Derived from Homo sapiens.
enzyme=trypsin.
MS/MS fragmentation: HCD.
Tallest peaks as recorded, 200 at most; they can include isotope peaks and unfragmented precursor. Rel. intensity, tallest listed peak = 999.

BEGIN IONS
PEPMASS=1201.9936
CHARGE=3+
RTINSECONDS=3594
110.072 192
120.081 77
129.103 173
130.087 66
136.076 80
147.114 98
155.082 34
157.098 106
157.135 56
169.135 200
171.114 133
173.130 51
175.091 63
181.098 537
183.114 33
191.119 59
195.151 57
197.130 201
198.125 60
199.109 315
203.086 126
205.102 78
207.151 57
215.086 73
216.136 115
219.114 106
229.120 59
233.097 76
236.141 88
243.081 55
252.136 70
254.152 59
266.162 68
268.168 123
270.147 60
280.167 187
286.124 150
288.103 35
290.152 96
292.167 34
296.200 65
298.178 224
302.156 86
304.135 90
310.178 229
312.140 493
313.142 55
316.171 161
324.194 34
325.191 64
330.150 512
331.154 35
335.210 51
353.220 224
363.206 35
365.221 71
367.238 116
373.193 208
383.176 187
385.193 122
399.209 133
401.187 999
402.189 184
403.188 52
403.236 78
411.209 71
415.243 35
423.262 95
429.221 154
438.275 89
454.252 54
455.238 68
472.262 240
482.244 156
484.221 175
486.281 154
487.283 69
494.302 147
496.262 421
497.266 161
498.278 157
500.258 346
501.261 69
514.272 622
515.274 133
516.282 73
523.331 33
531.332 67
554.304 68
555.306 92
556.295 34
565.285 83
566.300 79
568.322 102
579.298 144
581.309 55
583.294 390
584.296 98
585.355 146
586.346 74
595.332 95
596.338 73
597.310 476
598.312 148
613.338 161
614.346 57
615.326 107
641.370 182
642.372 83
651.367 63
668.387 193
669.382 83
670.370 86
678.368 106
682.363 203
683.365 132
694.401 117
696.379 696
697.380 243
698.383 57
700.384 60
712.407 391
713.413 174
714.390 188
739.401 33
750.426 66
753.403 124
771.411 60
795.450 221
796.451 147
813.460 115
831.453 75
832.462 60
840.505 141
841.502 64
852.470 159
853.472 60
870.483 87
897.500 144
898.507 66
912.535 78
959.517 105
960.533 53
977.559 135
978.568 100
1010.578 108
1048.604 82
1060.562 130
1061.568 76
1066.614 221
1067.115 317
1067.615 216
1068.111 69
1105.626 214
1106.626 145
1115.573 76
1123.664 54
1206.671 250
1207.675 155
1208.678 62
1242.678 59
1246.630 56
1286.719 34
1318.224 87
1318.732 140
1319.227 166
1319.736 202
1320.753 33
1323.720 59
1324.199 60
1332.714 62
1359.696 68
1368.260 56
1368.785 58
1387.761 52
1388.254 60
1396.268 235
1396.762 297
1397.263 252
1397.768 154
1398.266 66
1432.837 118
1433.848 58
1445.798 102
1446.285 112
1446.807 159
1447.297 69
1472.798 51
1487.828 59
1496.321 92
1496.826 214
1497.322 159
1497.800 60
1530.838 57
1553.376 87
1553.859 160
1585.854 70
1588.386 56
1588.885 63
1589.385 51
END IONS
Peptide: VPTMALTVGVGTVMDAREVMILITGAHKAFALYK
Reliability: 99%
Could also be: none
Explained intensity: 56%
Cleavages seen: 22 of 33
Order not shown by the fragments: V1-P2, G11-D15, A16-I21
Assignments: 147.11 y1, 310.18 y2, 423.26 y3, 494.30 y4, 641.37 y5, 712.41 y6, 840.51 y7, 977.56 y8, 1048.60 y9, 1105.63 y10, 1206.67 y11, 1432.84 y13, 1066.61 y19^2+, 1318.22 y24^2+, 1396.27 y26^2+, 1445.80 y27^2+, 1496.32 y28^2+, 1588.39 y30^2+, 197.13 b2, 298.18 b3, 429.22 b4, 500.26 b5, 613.34 b6, 714.39 b7, 813.46 b8, 870.48 b9, 129.10 y1-H2O, 130.09 y1-NH3, 292.17 y2-H2O, 960.53 y8-NH3, 1387.76 y26-NH3^2+, 280.17 b3-H2O, 411.21 b4-H2O, 482.24 b5-H2O, 595.33 b6-H2O, 696.38 b7-H2O, 795.45 b8-H2O, 852.47 b9-H2O, 169.14 a2, 472.26 a5, 286.12 int TMA-H2O, 290.15 int AFA, 304.14 int TMA, 312.14 int PTM-H2O, 316.17 int MAL, 330.15 int PTM, 401.19 int PTMA, 403.24 int AFAL, 514.27 int PTMAL, 615.33 int PTMALT, 110.07 H immonium, 120.08 F immonium, 136.08 Y immonium, 313.14 int PTM-H2O isotope, 331.15 int PTM isotope, 402.19 int PTMA isotope, 501.26 b5 isotope, 515.27 int PTMAL isotope, 516.28 int PTMAL 2nd isotope, 596.34 b6-H2O isotope, 614.35 b6 isotope, 642.37 y5 isotope, 697.38 b7-H2O isotope, 698.38 b7-H2O 2nd isotope, 713.41 y6 isotope, 796.45 b8-H2O isotope, 841.50 y7 isotope, 853.47 b9-H2O isotope, 978.57 y8 isotope, 1067.12 y19^2+ isotope, 1067.62 y19^2+ 2nd isotope, 1068.11 y19^2+ 3rd isotope, 1106.63 y10 isotope, 1207.68 y11 isotope, 1208.68 y11 2nd isotope, 1318.73 y24^2+ isotope, 1319.23 y24^2+ 2nd isotope, 1319.74 y24^2+ 3rd isotope, 1388.25 y26-NH3^2+ isotope, 1396.76 y26^2+ isotope, 1397.26 y26^2+ 2nd isotope, 1397.77 y26^2+ 3rd isotope, 1433.85 y13 isotope, 1496.83 y28^2+ isotope, 1497.32 y28^2+ 2nd isotope, 1588.89 y30^2+ isotope, 1589.39 y30^2+ 2nd isotope